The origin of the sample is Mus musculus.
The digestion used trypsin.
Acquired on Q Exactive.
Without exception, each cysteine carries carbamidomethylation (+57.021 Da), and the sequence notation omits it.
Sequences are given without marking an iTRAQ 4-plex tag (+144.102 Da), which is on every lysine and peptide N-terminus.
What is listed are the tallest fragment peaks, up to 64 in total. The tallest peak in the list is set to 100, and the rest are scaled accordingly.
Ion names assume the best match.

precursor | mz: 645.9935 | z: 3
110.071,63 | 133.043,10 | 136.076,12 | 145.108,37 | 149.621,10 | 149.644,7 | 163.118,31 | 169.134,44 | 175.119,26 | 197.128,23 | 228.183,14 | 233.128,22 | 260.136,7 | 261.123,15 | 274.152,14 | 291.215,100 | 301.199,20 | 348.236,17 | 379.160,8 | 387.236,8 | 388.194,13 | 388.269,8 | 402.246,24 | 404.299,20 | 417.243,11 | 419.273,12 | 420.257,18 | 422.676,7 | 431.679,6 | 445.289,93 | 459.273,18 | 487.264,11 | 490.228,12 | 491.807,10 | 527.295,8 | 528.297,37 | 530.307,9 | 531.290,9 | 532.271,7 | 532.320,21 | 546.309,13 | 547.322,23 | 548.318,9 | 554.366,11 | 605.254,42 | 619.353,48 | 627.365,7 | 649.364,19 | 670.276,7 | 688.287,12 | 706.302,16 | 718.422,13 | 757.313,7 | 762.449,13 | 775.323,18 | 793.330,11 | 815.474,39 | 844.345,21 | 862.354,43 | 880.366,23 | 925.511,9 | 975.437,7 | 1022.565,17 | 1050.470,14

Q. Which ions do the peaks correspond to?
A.
m/z 291.215: y1 +K
m/z 348.236: y2 +G
m/z 445.289: y3 +P
m/z 532.320: y4 +S
m/z 619.353: y5 +S
m/z 718.422: y6 +V
m/z 815.474: y7 +P
m/z 260.136: b1 +D
m/z 490.228: b3 +TE
m/z 605.254: b4 +D
m/z 706.302: b5 +T
m/z 793.330: b6 +S
m/z 880.366: b7 +S
m/z 1050.470: b9 +LG
m/z 688.287: b5-H2O
m/z 775.323: b6-H2O
m/z 862.354: b7-H2O
m/z 975.437: b8-H2O
m/z 169.134: internal PV-CO
m/z 197.128: internal PV
m/z 145.108: intact tag

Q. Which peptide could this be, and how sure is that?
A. DTEDTSSLGAPVSSPGK
Assignment confidence: confident

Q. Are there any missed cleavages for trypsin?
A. There are none.

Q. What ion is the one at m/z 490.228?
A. The annotation at m/z 490.228 is b3, which stands for the first 3 residues (DTE), charge 1+.

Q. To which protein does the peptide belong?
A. Solute carrier family 52, riboflavin transporter, member 3 (Slc52a3, Q9D6X5), residues 260 to 276.